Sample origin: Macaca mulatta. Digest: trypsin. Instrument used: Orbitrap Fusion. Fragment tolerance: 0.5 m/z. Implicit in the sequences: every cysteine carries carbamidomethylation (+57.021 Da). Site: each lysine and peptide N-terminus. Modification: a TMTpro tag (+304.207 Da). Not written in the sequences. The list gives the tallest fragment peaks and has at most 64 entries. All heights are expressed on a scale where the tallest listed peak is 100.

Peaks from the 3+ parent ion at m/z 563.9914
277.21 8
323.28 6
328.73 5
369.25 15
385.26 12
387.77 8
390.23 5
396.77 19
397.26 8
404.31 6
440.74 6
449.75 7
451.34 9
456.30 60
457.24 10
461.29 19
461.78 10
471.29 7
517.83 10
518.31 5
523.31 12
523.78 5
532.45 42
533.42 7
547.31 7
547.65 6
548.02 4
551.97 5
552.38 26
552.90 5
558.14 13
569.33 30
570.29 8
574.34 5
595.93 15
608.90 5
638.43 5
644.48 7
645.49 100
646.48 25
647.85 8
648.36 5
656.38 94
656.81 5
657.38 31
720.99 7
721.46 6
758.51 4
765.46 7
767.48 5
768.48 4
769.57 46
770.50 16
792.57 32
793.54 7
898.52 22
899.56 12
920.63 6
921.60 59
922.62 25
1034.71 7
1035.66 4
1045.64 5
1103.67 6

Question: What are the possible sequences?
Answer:
1. VQLFEISLSHGR (99%)

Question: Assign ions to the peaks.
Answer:
y3	369.25
y4	456.30
y5	569.33
y6	656.38
y6^2	328.73
y7	769.57
y7^2	385.26
y8	898.52
y8^2	449.75
y9	1045.64
y9^2	523.31
b1	404.31
b2	532.45
b3	645.49
b4	792.57
b4^2	396.77
b5	921.60
b5^2	461.29
b6	1034.71
b6^2	517.83
b11^2	758.51
y6-H2O	638.43
b7-H2O	1103.67
b8-H2O^2	608.90
y5-NH3 or b7-H2O^2	552.38
p-H2O^3	558.14
y4 iso1	457.24
b2 iso1	533.42
y5 iso1	570.29
b3 iso1	646.48
y7 iso1	770.50
b4 iso1	793.54
y8 iso1	899.56
b5 iso1	922.62
b6 iso1	1035.66

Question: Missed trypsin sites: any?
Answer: No, none.

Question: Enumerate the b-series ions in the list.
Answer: b1, b2, b3, b4, b5, b6 and b11.

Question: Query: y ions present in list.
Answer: y3, y4, y5, y6, y7, y8 and y9.